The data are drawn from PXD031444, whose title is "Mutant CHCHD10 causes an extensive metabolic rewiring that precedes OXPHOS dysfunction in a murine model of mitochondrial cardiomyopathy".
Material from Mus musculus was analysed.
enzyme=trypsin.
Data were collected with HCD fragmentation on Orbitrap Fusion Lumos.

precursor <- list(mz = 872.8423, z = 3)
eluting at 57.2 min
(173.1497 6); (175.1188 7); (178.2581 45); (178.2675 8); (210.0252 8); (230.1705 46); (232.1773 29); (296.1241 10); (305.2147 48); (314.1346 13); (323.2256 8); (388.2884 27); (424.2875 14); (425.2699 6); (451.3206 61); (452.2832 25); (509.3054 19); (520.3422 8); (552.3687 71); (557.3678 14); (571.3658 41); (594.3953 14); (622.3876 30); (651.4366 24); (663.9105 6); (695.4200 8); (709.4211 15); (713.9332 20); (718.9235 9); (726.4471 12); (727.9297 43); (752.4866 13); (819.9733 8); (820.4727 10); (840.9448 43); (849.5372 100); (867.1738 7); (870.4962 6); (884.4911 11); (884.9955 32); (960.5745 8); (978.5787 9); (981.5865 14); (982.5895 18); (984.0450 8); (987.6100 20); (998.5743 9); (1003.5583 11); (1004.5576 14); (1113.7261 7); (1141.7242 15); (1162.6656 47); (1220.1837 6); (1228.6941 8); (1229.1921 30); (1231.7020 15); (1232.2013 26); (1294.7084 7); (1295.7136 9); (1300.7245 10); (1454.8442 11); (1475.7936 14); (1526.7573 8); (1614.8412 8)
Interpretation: (+304.21)-FGLSK(+304.21)PSEPSEPTVTK(+304.21)
Posterior probability: 99%
Other candidates: nothing close
Modified residues: a TMTpro tag on the N-terminus, a TMTpro tag on K5 and a TMTpro tag on K16
Formula: C100[13C]21H197N21[15N]6O35
Bonds covered: 12 of 15
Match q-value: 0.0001
Protein: Titin (Ttn, A2ASS6)
Position in protein: 32989-33004
Taxon: Mus musculus
Neutral mass: 2615.505 Da
Assignments: 451.32 y1 +K(+304.21); 552.37 y2 +T; 651.44 y3 +V; 752.49 y4 +T; 849.54 y5 +P; 425.27 y5++; 978.58 y6 +E; 1162.67 y8 +PS; 1475.79 y11 +PSE; 452.28 b1 +(+304.21)-F; 509.31 b2 +G; 622.39 b3 +L; 709.42 b4 +S; 1141.72 b5 +K(+304.21); 571.37 b5++; 1454.84 b8 +PSE; 727.93 b8++; 819.97 b10++ +PS; 884.49 b11++ +E; 960.57 y6-H2O; 718.92 b8-H2O++; 424.29 a1; 594.40 a3; 1113.73 a5; 867.17 prec-NH3+++; 296.12 int PSE-H2O; 314.13 int PSE; 520.34 int SK(+304.21); 305.21 whole tag; 820.47 b10++ iso1